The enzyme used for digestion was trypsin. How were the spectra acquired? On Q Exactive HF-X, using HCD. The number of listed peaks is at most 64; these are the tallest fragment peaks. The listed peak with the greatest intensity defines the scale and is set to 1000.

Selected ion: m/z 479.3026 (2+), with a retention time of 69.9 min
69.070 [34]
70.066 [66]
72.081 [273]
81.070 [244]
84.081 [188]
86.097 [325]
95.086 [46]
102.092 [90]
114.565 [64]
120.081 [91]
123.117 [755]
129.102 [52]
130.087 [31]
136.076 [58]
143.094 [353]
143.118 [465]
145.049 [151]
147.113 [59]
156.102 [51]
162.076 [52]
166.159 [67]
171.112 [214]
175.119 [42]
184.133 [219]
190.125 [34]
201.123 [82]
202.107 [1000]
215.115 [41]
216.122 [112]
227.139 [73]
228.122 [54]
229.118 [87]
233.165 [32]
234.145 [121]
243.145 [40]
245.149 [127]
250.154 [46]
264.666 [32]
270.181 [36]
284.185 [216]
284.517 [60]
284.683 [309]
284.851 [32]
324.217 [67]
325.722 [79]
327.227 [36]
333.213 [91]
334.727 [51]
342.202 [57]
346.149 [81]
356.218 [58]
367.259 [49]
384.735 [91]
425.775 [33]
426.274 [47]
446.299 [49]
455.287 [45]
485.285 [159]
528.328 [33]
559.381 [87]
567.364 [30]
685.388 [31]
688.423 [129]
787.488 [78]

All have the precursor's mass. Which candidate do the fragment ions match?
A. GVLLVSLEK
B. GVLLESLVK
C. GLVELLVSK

Answer: C

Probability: 99%
Fragment assignments: 72.081 immonium V, 84.081 immonium K-NH3, 86.097 immonium L/I, 129.102 y1-H2O, 130.087 y1-NH3, 143.118 a2, 147.113 y1, 171.112 b2, 234.145 y2, 270.181 b3, 333.213 y3, 342.202 internal LVE, 356.218 internal ELL, 446.299 y4, 455.287 internal LVEL, 559.381 y5, 688.423 y6, 787.488 y7